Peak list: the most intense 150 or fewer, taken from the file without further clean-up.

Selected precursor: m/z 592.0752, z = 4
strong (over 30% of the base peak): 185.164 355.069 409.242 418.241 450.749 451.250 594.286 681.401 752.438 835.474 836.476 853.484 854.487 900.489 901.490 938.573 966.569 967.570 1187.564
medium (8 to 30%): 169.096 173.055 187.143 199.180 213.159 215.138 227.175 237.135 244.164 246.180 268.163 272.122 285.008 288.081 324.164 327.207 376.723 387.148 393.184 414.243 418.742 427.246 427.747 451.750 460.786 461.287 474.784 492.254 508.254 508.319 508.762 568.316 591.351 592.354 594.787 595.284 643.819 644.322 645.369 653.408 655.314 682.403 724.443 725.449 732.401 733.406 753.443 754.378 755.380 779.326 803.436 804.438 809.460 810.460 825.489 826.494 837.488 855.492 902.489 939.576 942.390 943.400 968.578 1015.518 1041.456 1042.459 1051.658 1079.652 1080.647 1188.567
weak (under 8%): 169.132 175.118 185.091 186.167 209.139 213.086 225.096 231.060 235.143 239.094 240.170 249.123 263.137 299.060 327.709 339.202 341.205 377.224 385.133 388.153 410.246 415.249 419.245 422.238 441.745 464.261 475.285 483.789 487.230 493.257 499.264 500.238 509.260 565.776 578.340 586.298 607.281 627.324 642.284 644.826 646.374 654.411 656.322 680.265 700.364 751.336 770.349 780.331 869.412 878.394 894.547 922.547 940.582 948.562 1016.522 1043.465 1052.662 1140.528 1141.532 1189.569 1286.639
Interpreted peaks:
| m/z | ion |
|---|---|
| 246.180 | y2 +VK |
| 409.242 | y3 +Y |
| 645.369 | y5 +HV |
| 732.401 | y6 +S |
| 803.436 | y7 +A |
| 900.489 | y8 +P |
| 450.749 | y8 2+ |
| 1015.518 | y9 +D |
| 565.776 | y10 2+ +D |
| 1187.564 | y11 +G |
| 594.286 | y11 2+ |
| 1286.639 | y12 +V |
| 643.819 | y12 2+ |
| 700.364 | y13 2+ +L |
| 414.243 | b4 |
| 568.316 | b6 +PG |
| 681.401 | b7 +L |
| 341.205 | b7 2+ |
| 752.438 | b8 +A |
| 376.723 | b8 2+ |
| 853.484 | b9 +T |
| 427.246 | b9 2+ |
| 966.569 | b10 +I |
| 483.789 | b10 2+ |
| 1079.652 | b11 +L |
| 441.745 | y8-H2O 2+ |
| 835.474 | b9-H2O |
| 418.241 | b9-H2O 2+ |
| 948.562 | b10-H2O |
| 474.784 | b10-H2O 2+ |
| 653.408 | a7 |
| 724.443 | a8 |
| 825.489 | a9 |
| 938.573 | a10 |
| 1051.658 | a11 |
| 169.096 | PA internal |
| 173.055 | GD internal |
| 185.091 | DP-CO internal |
| 185.164 | LV-CO internal |
| 187.143 | TI-CO internal |
| 199.180 | IL-CO internal |
| 209.139 | HV-CO internal |
| 213.086 | DP internal |
| 213.159 | LV internal |
| 215.138 | TI internal |
| 225.096 | SH internal |
| 227.175 | IL internal |
| 231.060 | DD internal |
| 235.143 | VY-CO internal |
| 237.135 | HV internal |
| 263.137 | VY internal |
| 268.163 | PGL internal |
| 272.122 | VGD internal |
| 288.081 | GDD internal |
| 324.164 | SHV internal |
| 339.202 | PGLA internal |
| 385.133 | GDDP internal |
| 387.148 | VGDD internal |
| 393.184 | PASH internal |
| 487.230 | SHVY internal |
| 492.254 | PASHV internal |
| 499.264 | HVYV internal |
| 655.314 | PASHVY internal |
| 186.167 | LV-CO internal M+1 |
| 377.224 | b8 2+ M+1 |
| 388.153 | VGDD internal M+1 |
| 410.246 | y3 M+1 |
| 415.249 | b4 M+1 |
| 418.742 | b9-H2O 2+ M+1 |
| 419.245 | b9-H2O 2+ M+2 |
| 427.747 | b9 2+ M+1 |
| 451.250 | y8 2+ M+1 |
| 451.750 | y8 2+ M+2 |
| 475.285 | b10-H2O 2+ M+1 |
| 493.257 | PASHV internal M+1 |
| 594.787 | y11 2+ M+1 |
| 595.284 | y11 2+ M+2 |
| 644.322 | y12 2+ M+1 |
| 644.826 | y12 2+ M+2 |
| 646.374 | y5 M+1 |
| 654.411 | a7 M+1 |
| 656.322 | PASHVY internal M+1 |
| 682.403 | b7 M+1 |
| 725.449 | a8 M+1 |
| 733.406 | y6 M+1 |
| 753.443 | b8 M+1 |
| 804.438 | y7 M+1 |
| 826.494 | a9 M+1 |
| 836.476 | b9-H2O M+1 |
| 854.487 | b9 M+1 |
| 855.492 | b9 M+2 |
| 901.490 | y8 M+1 |
| 902.489 | y8 M+2 |
| 939.576 | a10 M+1 |
| 940.582 | a10 M+2 |
| 967.570 | b10 M+1 |
| 968.578 | b10 M+2 |
| 1016.522 | y9 M+1 |
| 1052.662 | a11 M+1 |
| 1080.647 | b11 M+1 |
| 1188.567 | y11 M+1 |
| 1189.569 | y11 M+2 |
Assignment: SGIRPGLATILVGDDPASHVYVK
Est. probability: 0.99
Mods: none
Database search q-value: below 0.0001
Protein: Bifunctional protein FolD (folD, A0A0K2G8C4)
Stretches of unproven order: S1-R4, P5-G6, H19-V20, V22-K23

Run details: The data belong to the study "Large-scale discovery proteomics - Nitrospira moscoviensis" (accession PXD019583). Species: Nitrospira moscoviensis. The proteins underwent trypsin digestion. Mass spectrometer: Q Exactive.